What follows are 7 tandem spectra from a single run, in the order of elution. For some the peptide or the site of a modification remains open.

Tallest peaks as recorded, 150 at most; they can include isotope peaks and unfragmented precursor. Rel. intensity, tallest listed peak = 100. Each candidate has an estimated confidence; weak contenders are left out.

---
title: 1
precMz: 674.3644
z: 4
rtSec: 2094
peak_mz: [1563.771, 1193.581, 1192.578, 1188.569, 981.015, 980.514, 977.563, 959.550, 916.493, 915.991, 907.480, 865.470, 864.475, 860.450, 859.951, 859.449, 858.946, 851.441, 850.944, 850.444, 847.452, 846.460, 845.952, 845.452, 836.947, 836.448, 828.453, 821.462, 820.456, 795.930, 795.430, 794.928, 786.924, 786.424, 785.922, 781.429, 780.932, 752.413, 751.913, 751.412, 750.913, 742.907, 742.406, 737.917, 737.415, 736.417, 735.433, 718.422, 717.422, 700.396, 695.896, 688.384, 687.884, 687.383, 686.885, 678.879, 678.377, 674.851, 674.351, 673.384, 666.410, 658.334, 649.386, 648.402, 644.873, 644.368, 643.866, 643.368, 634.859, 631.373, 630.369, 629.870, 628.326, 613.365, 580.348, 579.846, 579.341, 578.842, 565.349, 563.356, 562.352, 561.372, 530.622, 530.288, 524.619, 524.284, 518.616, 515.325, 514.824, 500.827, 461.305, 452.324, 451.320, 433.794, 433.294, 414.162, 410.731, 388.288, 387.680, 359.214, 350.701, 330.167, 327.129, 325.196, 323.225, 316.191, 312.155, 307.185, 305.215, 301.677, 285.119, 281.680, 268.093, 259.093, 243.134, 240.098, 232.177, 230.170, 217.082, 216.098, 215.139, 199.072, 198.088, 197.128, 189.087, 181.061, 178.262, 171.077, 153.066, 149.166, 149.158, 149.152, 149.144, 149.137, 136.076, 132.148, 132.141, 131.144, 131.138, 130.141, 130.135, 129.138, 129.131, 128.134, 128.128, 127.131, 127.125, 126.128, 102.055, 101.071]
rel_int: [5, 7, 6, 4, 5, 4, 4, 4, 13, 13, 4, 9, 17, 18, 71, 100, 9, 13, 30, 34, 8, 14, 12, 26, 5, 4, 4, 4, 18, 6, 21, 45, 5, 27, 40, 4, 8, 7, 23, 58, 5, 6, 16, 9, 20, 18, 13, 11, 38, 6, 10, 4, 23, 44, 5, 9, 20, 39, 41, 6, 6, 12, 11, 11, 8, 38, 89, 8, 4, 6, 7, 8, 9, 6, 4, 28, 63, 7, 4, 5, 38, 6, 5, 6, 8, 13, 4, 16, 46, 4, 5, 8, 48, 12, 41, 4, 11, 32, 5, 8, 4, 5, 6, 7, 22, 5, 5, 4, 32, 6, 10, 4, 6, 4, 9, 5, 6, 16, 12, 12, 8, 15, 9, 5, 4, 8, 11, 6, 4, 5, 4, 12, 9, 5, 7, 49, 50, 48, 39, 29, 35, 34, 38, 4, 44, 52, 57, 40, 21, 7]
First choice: (+304.21)-QK(+304.21)YEESQSELES(-18.01)SQK(+304.21) (strong)
Modifications: a TMTpro tag on the N-terminus, a TMTpro tag on K2, dehydration on S12 and a TMTpro tag on K15
Calculated monoisotopic mass: 2693.4330 Da
Precursor mass error: -1.7 ppm
Annotation: 101.07 [imm Q] | 102.06 [imm E] | 126.13 [reporter ion] | 127.13 [reporter ion] | 127.13 [reporter ion] | 128.13 [reporter ion] | 128.13 [reporter ion] | 129.13 [reporter ion] | 129.14 [reporter ion] | 130.14 [reporter ion] | 130.14 [reporter ion] | 131.14 [reporter ion] | 131.14 [reporter ion] | 132.14 [reporter ion] | 132.15 [reporter ion] | 136.08 [imm Y] | 171.08 [internal ES(-18.01)-CO] | 181.06 [internal ES(-18.01)-H2O] | 189.09 [internal ES-CO] | 198.09 [internal SQ-H2O] | 199.07 [internal ES(-18.01)] | 215.14 [internal EL-CO] | 216.10 [internal SQ] | 217.08 [internal ES] | 243.13 [internal EL] | 259.09 [internal EE] | 281.68 [y2-NH3(2+)] | 285.12 [internal S(-18.01)SQ] | 305.22 [tag ion] | 312.16 [internal LES(-18.01)] | 325.20 [y3-NH3(2+)] | 330.17 [internal SEL] | 359.21 [y4-H2O(2+)] | 414.16 [internal ES(-18.01)SQ] | 433.29 [b2(2+)] | 433.79 [b2(2+) 13C] | 451.32 [y1] | 452.32 [y1 13C] | 514.82 [b3(2+)] | 515.33 [b3(2+) 13C] | 561.37 [y2-H2O] | 562.35 [y2-NH3] | 563.36 [y2-NH3 13C] | 579.34 [b4(2+)] | 579.85 [b4(2+) 13C] | 580.35 [b4(2+) 13C2] | 634.86 [b5-H2O(2+)] | 643.87 [b5(2+)] | 644.37 [b5(2+) 13C] | 644.87 [b5(2+) 13C2] | 648.40 [y3-H2O] | 649.39 [y3-NH3] | 666.41 [y3] | 678.38 [b6-H2O(2+)] | 678.88 [b6-H2O(2+) 13C] | 687.38 [b6(2+)] | 687.88 [b6(2+) 13C] | 688.38 [b6(2+) 13C2] | 717.42 [y4-H2O] | 718.42 [y4-H2O 13C] | 735.43 [y4] | 742.41 [b7-H2O(2+)] | 742.91 [b7-H2O(2+) 13C] | 751.41 [b7(2+)] | 751.91 [b7(2+) 13C] | 752.41 [b7(2+) 13C2] | 785.92 [b8-H2O(2+)] | 786.42 [b8-H2O(2+) 13C] | 786.92 [b8-H2O(2+) 13C2] | 794.93 [b8(2+)] | 795.43 [b8(2+) 13C] | 795.93 [b8(2+) 13C2] | 847.45 [y5-NH3] | 850.44 [b9-H2O(2+)] | 850.94 [b9-H2O(2+) 13C] | 851.44 [b9-H2O(2+) 13C2] | 859.45 [b9(2+)] | 859.95 [b9(2+) 13C] | 860.45 [b9(2+) 13C2] | 864.48 [y5] | 907.48 [b10-NH3(2+)] | 915.99 [b10(2+)] | 916.49 [b10(2+) 13C] | 959.55 [y6-H2O] | 977.56 [y6] | 980.51 [b11(2+)] | 981.02 [b11(2+) 13C]

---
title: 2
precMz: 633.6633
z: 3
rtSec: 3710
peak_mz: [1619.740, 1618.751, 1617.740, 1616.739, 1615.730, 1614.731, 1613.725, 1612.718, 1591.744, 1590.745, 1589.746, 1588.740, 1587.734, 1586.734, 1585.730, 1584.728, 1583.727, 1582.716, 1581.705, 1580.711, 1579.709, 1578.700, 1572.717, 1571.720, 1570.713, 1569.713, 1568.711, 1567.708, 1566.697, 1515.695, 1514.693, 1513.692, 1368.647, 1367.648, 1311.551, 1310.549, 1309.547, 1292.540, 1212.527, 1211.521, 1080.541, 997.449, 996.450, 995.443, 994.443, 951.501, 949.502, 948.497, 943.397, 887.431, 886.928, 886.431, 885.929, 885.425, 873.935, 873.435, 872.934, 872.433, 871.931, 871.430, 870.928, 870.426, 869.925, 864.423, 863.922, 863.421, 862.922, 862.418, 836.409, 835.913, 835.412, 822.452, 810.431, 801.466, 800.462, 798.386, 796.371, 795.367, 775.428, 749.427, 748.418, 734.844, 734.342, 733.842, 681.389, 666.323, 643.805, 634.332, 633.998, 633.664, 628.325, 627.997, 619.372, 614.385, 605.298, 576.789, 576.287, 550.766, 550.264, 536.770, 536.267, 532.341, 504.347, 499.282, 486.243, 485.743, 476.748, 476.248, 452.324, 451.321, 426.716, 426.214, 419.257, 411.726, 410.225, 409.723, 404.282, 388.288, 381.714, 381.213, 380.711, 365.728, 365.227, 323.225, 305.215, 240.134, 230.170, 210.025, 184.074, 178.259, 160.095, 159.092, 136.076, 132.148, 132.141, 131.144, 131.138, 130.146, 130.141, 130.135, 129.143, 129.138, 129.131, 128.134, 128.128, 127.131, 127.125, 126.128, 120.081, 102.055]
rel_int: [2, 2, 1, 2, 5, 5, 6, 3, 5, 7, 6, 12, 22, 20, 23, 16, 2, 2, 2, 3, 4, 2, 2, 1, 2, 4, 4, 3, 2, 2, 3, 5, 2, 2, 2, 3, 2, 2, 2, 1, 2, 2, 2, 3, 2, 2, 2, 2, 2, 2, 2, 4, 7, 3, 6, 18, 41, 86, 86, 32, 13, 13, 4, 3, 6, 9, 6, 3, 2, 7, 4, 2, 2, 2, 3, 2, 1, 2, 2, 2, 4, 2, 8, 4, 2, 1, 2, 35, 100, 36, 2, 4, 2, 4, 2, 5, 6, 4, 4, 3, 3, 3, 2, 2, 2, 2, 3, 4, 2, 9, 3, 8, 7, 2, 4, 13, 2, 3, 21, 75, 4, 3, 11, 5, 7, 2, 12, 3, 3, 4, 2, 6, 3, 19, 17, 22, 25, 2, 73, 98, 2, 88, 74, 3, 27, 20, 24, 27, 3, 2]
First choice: (+304.21)-NISEAEEWYK(+304.21), carrying a sodium ion in place of a proton (+21.982 Da) at an undetermined site (weak)
Annotation: 102.06 [imm E] | 126.13 [reporter ion] | 127.13 [reporter ion] | 127.13 [reporter ion] | 128.13 [reporter ion] | 128.13 [reporter ion] | 129.13 [reporter ion] | 129.14 [reporter ion] | 129.14 [reporter ion] | 130.14 [reporter ion] | 130.14 [reporter ion] | 130.15 [reporter ion] | 131.14 [reporter ion] | 131.14 [reporter ion] | 132.14 [reporter ion] | 132.15 [reporter ion] | 136.08 [imm Y] | 159.09 [imm W] | 160.10 [imm W 13C] | 305.22 [tag ion] | 419.26 [b1] | 451.32 [y1] | 452.32 [y1 13C] | 476.25 [y4(2+)] | 476.75 [y4(2+) 13C] | 504.35 [a2] | 532.34 [b2] | 576.29 [y6(2+)] | 576.79 [y6(2+) 13C] | 614.39 [y2] | 619.37 [b3] | 633.66 [precursor(3+)] | 748.42 [b4] | 749.43 [b4 13C] | 800.46 [y3] | 801.47 [y3 13C] | 948.50 [b6] | 949.50 [b6 13C] | 1080.54 [y5] | 1367.65 [y8] | 1368.65 [y8 13C]

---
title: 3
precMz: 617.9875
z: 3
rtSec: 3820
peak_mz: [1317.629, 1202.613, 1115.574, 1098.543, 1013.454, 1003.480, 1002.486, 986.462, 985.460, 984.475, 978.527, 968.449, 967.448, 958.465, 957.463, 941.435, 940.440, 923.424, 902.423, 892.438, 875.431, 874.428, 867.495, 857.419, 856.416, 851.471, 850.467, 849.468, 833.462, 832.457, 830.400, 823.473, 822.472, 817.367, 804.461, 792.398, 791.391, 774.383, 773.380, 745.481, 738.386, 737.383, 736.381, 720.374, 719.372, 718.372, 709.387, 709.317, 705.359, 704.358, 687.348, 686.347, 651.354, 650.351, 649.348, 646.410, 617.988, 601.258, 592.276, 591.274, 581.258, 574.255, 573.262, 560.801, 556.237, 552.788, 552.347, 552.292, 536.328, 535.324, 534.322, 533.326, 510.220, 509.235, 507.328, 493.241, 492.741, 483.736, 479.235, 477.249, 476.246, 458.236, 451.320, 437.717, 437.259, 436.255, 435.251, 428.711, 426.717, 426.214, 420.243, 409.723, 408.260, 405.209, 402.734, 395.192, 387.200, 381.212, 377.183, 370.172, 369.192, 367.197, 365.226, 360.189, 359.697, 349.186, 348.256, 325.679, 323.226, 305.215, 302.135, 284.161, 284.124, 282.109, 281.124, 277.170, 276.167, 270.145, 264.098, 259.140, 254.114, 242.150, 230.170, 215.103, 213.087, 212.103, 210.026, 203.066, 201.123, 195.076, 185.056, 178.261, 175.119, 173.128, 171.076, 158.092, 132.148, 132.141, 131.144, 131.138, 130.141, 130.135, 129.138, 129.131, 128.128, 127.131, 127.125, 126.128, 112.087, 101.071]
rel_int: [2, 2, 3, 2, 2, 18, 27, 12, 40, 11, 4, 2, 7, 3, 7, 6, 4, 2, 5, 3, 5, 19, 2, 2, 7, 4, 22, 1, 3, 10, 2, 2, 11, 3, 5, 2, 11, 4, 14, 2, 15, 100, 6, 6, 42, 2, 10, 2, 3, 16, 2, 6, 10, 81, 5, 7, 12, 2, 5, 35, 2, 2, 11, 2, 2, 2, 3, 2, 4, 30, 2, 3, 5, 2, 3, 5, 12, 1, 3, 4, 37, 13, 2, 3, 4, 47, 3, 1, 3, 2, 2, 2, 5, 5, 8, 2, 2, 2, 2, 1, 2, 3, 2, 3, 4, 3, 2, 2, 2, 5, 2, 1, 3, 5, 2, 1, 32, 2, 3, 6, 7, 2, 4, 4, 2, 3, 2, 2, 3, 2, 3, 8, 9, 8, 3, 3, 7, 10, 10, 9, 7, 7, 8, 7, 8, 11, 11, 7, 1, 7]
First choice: (+304.21)-MVDSLQT(-18.01)SLDAETR (strong); (+304.21)-MVDSLQTS(-18.01)LDAETR (very weak)
Modifications: a TMTpro tag on the N-terminus and dehydration on T7
Calculated monoisotopic mass: 1850.9369 Da
Precursor mass error: +2.1 ppm
Annotation, taking the likeliest candidate: 101.07 [imm Q] | 112.09 [imm R-NH3] | 126.13 [reporter ion] | 127.13 [reporter ion] | 127.13 [reporter ion] | 128.13 [reporter ion] | 129.13 [reporter ion] | 129.14 [reporter ion] | 130.14 [reporter ion] | 130.14 [reporter ion] | 131.14 [reporter ion] | 131.14 [reporter ion] | 132.14 [reporter ion] | 132.15 [reporter ion] | 158.09 [y1-NH3] | 171.08 [internal T(-18.01)S] | 173.13 [internal SL-CO] | 175.12 [y1] | 185.06 [internal DS-H2O] | 201.12 [internal SL] | 203.07 [internal DS] | 212.10 [internal QT(-18.01)] | 215.10 [internal VD] | 242.15 [internal LQ] | 259.14 [y2-NH3] | 276.17 [y2] | 277.17 [y2 13C] | 284.12 [internal VDS-H2O] | 284.16 [internal T(-18.01)SL] | 302.14 [internal VDS] | 305.22 [tag ion] | 387.20 [y3-H2O] | 405.21 [y3] | 408.26 [a1] | 428.71 [y8-H2O(2+)] | 436.26 [b1] | 437.26 [b1 13C] | 437.72 [y8(2+)] | 458.24 [y4-H2O] | 476.25 [y4] | 477.25 [y4 13C] | 492.74 [y9-H2O(2+)] | 493.24 [y9-H2O(2+) 13C] | 507.33 [a2] | 535.32 [b2] | 536.33 [b2 13C] | 573.26 [y5-H2O] | 591.27 [y5] | 592.28 [y5 13C] | 617.99 [precursor(3+)] | 650.35 [b3] | 651.35 [b3 13C] | 686.35 [y6-H2O] | 687.35 [y6-H2O 13C] | 704.36 [y6] | 705.36 [y6 13C] | 709.39 [a4] | 719.37 [b4-H2O] | 720.37 [b4-H2O 13C] | 737.38 [b4] | 738.39 [b4 13C] | 773.38 [y7-H2O] | 774.38 [y7-H2O 13C] | 791.39 [y7] | 792.40 [y7 13C] | 822.47 [a5] | 823.47 [a5 13C] | 832.46 [b5-H2O] | 833.46 [b5-H2O 13C] | 850.47 [b5] | 851.47 [b5 13C] | 856.42 [y8-H2O] | 857.42 [y8-H2O 13C] | 874.43 [y8] | 875.43 [y8 13C] | 978.53 [b6] | 984.48 [y9-H2O] | 985.46 [y9-NH3] | 986.46 [y9-NH3 13C] | 1002.49 [y9] | 1098.54 [y10-NH3] | 1115.57 [y10] | 1202.61 [y11] | 1317.63 [y12]

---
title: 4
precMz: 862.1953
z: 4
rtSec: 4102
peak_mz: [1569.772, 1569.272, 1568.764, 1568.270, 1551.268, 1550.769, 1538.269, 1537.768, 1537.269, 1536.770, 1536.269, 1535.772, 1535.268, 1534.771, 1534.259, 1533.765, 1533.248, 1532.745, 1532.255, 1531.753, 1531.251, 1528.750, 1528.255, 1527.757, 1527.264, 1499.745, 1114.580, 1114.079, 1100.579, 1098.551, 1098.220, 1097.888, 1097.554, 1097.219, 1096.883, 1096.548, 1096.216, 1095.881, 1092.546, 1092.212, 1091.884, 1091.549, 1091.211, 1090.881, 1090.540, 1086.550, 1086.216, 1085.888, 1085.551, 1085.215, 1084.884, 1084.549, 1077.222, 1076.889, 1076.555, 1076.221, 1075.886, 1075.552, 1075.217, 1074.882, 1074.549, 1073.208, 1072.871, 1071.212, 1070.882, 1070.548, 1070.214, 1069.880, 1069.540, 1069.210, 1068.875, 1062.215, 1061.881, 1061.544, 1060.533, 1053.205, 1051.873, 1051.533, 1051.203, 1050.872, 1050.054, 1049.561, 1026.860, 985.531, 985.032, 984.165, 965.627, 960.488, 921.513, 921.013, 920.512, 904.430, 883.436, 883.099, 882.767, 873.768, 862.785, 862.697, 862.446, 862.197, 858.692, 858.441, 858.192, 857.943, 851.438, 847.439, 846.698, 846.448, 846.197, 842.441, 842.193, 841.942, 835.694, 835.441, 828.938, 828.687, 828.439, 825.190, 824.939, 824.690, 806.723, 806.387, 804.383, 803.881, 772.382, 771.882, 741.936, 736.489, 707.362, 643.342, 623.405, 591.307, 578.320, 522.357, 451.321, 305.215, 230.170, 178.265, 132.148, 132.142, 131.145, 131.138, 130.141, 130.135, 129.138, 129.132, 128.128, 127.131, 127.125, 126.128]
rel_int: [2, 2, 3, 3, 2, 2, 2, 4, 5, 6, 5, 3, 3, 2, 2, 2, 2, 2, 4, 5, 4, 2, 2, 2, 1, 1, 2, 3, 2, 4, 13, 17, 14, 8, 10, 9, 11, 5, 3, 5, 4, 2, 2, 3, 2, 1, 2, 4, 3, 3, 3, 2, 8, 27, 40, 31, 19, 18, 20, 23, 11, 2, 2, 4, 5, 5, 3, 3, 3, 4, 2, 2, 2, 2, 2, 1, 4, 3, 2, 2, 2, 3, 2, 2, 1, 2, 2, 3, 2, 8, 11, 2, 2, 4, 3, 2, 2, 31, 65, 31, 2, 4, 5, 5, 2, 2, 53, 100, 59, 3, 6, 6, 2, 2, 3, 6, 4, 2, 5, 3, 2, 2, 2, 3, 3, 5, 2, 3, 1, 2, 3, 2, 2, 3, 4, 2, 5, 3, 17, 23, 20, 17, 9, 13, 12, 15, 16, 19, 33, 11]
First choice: (+304.21)-VK(+304.21)EMTERLEDEEEM(+15.99)NAELTAK(+304.21) + a sodium ion in place of a proton (+21.982 Da) (site open) (weak)
Annotation: 126.13 [reporter ion] | 127.13 [reporter ion] | 127.13 [reporter ion] | 128.13 [reporter ion] | 129.13 [reporter ion] | 129.14 [reporter ion] | 130.14 [reporter ion] | 130.14 [reporter ion] | 131.14 [reporter ion] | 131.15 [reporter ion] | 132.14 [reporter ion] | 132.15 [reporter ion] | 305.22 [tag ion] | 451.32 [y1] | 522.36 [y2] | 623.41 [y3] | 736.49 [y4] | 741.94 [b7(2+)] | 771.88 [y11-CH4SO(2+)] | 772.38 [y11-CH4SO(2+) 13C] | 803.88 [y11(2+)] | 804.38 [y11(2+) 13C] | 846.20 [precursor-CH4SO(4+)] | 846.45 [precursor-CH4SO(4+) 13C] | 846.70 [precursor-CH4SO(4+) 13C2] | 857.94 [precursor-NH3(4+)] | 858.19 [precursor-NH3(4+) 13C] | 858.44 [precursor-NH3(4+) 13C2] | 858.69 [precursor-NH3(4+) 13C3] | 862.20 [precursor(4+)] | 862.45 [precursor(4+) 13C] | 862.70 [precursor(4+) 13C2] | 920.51 [b10(2+)] | 921.01 [b10(2+) 13C] | 921.51 [b10(2+) 13C2] | 965.63 [b3] | 985.03 [b11(2+)] | 985.53 [b11(2+) 13C] | 1049.56 [b12(2+)] | 1050.05 [b12(2+) 13C] | 1114.08 [b13(2+)] | 1114.58 [b13(2+) 13C]

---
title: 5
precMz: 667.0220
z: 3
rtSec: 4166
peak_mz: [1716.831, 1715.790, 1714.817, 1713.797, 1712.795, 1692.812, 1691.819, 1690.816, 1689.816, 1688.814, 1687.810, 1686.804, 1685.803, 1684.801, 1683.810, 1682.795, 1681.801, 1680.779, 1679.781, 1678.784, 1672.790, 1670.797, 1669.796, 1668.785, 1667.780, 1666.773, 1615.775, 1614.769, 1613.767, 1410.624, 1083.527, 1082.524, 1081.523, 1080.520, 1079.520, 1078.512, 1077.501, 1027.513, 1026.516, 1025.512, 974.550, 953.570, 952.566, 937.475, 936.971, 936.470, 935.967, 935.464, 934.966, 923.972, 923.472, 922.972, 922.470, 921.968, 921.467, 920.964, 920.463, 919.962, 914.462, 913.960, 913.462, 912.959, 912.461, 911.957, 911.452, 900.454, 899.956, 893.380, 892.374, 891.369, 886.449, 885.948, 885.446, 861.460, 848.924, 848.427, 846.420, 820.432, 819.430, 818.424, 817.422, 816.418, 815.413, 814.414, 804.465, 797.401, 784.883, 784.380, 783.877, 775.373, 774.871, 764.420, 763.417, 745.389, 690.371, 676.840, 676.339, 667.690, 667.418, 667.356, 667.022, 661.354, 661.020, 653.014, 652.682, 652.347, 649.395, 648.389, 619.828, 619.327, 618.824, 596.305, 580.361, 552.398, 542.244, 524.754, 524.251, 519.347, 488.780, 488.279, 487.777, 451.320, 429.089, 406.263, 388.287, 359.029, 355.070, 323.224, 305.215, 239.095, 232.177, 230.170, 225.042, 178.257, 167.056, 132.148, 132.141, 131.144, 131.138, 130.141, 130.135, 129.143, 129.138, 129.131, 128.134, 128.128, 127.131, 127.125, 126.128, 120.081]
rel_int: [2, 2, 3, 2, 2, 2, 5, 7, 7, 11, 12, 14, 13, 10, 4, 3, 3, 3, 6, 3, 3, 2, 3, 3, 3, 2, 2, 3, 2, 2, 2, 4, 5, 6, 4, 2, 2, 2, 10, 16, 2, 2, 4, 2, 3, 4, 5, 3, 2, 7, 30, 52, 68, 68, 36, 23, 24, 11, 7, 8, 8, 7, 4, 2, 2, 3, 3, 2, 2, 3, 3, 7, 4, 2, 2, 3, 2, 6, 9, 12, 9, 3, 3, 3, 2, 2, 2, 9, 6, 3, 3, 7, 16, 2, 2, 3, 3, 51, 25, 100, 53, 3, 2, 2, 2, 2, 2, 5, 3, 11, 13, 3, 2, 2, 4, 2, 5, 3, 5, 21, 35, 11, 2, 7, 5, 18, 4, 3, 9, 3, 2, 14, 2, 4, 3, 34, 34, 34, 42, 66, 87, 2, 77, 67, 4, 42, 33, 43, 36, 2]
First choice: unknown

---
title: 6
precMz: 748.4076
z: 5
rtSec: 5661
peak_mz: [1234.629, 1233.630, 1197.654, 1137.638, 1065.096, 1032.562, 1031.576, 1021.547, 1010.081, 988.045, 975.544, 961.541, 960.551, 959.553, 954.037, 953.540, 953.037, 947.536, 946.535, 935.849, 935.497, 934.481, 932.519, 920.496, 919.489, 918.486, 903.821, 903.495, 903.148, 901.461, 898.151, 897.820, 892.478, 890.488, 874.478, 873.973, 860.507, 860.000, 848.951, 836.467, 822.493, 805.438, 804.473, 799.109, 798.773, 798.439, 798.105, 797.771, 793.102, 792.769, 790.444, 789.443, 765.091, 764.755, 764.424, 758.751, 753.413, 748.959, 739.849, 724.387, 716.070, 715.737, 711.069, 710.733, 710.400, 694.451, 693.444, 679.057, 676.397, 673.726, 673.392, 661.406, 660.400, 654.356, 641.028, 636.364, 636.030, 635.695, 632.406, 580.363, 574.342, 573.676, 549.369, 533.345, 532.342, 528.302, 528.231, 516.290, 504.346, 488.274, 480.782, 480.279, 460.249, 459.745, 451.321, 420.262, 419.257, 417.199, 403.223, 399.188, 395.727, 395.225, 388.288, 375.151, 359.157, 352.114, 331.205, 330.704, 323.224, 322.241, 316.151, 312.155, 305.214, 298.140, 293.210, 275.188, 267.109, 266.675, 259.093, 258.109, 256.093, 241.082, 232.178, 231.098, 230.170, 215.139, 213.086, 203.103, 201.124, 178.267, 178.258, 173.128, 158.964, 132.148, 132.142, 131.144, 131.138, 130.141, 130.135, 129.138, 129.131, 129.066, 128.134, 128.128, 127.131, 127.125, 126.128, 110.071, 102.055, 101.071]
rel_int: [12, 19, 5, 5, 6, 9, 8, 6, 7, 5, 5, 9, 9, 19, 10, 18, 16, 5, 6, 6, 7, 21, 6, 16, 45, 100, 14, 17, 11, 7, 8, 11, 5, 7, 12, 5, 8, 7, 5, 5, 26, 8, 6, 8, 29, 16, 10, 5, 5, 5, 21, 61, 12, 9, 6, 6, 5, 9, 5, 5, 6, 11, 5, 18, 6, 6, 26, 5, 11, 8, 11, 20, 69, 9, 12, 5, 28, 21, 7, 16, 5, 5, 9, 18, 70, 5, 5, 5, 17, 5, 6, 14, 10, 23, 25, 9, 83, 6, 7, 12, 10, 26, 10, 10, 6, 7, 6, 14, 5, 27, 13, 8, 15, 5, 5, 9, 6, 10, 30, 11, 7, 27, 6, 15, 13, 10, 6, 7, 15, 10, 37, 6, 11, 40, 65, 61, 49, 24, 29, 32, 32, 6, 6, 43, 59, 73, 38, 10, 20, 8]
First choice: no peptide assigned

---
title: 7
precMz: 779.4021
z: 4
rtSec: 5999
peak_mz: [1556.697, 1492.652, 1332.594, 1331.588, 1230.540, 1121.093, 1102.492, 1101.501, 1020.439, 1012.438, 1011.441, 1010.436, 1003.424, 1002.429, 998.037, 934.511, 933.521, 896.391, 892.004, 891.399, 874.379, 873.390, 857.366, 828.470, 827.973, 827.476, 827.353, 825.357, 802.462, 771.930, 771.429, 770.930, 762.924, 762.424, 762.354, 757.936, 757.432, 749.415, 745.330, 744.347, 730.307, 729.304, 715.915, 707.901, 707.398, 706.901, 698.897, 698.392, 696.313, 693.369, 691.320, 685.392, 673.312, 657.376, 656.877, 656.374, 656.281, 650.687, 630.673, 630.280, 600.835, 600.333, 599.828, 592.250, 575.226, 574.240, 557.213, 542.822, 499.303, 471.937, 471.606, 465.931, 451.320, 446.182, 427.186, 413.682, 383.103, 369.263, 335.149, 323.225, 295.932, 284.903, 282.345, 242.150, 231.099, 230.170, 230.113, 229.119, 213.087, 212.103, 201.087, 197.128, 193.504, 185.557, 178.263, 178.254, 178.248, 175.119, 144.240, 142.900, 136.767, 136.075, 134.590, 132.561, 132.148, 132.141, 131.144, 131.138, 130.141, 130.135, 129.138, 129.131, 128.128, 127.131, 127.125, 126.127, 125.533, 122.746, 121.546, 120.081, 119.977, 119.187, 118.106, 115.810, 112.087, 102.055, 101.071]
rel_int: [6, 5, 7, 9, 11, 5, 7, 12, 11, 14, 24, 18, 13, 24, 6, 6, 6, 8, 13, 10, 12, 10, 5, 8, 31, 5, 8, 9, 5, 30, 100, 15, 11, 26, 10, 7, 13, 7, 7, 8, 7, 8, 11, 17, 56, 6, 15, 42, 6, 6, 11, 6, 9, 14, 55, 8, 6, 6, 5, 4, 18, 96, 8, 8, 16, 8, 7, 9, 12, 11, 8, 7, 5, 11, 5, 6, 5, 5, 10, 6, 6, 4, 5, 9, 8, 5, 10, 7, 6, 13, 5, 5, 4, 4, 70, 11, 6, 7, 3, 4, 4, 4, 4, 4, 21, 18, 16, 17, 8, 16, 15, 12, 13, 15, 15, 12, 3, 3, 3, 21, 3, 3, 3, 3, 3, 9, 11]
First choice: unknown

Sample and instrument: Sampled organism(s): Mus musculus. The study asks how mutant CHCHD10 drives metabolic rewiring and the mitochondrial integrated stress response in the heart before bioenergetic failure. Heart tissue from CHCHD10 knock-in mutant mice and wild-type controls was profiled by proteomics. Experimental condition: material: heart. Proteolytic enzyme: trypsin. Fragment spectra were generated by HCD and measured on Orbitrap Fusion Lumos.